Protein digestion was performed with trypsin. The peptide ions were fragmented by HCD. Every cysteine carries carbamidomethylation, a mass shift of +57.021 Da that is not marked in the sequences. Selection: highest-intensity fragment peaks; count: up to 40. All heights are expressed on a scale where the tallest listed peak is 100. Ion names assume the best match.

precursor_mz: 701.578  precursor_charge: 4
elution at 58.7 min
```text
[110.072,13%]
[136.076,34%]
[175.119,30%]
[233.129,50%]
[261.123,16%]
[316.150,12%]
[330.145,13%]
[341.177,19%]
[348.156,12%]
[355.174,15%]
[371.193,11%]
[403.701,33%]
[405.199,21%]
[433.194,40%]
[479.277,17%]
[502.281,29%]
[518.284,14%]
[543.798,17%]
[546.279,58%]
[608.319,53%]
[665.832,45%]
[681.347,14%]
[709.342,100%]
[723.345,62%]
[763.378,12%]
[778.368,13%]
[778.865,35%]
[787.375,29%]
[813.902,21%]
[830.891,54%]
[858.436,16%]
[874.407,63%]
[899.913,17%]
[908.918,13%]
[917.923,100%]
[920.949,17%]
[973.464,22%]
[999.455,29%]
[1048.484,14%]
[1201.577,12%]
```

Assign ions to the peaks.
{"709.342": "b6+", "917.923": "y15++", "874.407": "y14++", "723.345": "y11++", "546.279": "b5+", "830.891": "y13++", "608.319": "y9++", "233.129": "internal-YP-CO", "665.832": "y10++", "433.194": "b4+", "778.865": "y12-NH3++", "136.076": "imm(Y)", "403.701": "b7++", "175.119": "y1+", "502.281": "y4+", "999.455": "y16++", "787.375": "y12++", "405.199": "a4+", "479.277": "y7++", "543.798": "y8++", "261.123": "internal-YP", "355.174": "b6++", "681.347": "a6+", "518.284": "a5+", "908.918": "y15-H2O++", "110.072": "imm(H)", "330.145": "internal-PYS-H2O", "778.368": "y12-H2O++", "348.156": "internal-PYS"}

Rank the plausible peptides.
ASHHIYPYSSSQDDEEWLRPVMR
Match confidence: high, 99%

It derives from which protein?
SWI/SNF complex subunit SMARCC1 (SMARCC1, Q92922, Homo sapiens), residues 202 to 224.